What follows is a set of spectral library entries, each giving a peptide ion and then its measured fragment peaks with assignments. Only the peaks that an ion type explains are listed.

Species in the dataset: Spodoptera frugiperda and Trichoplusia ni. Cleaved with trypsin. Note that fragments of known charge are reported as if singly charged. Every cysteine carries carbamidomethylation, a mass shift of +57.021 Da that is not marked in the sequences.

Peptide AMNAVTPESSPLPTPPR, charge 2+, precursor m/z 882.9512
[158.093,1] y1-NH3
[175.090,1] a2
[186.087,4] int. NA
[203.085,4] b2
[246.090,1] int. MN
[285.156,3] int. NAV
[317.128,18] b3
[352.198,1] y3-NH3
[360.171,3] a4
[369.223,7] y3
[388.165,15] b4
[459.239,1] a5
[487.233,3] b5
[567.324,6] y5
[571.261,3] b6-NH3
[588.285,4] b6
[777.464,7] y7
[864.492,3] y8
[951.524,8] y9
[1080.561,2] y10
[1159.612,1] y11-H2O
[1177.622,100] y11
[1260.656,2] y12-H2O
[1278.669,58] y12
[1377.740,18] y13
[1448.780,3] y14
Probability: 99%